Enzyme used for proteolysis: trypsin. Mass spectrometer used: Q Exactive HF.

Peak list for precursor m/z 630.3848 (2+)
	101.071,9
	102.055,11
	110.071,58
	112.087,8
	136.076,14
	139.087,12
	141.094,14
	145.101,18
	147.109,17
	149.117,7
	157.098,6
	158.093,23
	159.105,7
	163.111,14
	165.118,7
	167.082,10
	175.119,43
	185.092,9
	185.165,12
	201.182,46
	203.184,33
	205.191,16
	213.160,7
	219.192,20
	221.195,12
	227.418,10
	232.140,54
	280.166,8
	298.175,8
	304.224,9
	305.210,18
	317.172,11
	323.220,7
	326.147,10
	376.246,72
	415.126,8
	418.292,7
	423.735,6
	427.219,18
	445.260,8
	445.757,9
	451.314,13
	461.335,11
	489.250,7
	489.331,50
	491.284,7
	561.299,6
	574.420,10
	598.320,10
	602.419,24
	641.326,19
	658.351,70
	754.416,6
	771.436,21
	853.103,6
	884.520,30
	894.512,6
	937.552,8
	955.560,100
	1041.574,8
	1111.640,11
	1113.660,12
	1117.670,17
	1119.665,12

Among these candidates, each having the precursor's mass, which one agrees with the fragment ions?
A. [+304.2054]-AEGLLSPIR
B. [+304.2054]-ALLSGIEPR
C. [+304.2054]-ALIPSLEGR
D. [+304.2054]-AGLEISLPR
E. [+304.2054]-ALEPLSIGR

[+304.2054]-ALIPSLEGR, choice C. Totals of matched b and y ions: 3 for A, 7 for B, 9 for C, 3 for D and 6 for E.

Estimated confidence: 99%
Labelled peaks: b1 at 376.246 | y6 at 658.351 | y2 at 232.140 | b2 at 489.331 | y1 at 175.119 | y8 at 884.520 | b3 at 602.419 | y1-17 at 158.093 | y7 at 771.436 | y6-17 at 641.326 | internal PSLE at 427.219 | immonium E at 102.055 | a2 at 461.335 | a3 at 574.420 | immonium R-17 at 112.087 | internal IPS at 298.175 | internal IPS-18 at 280.166 | y5 at 561.299 | y7-17 at 754.416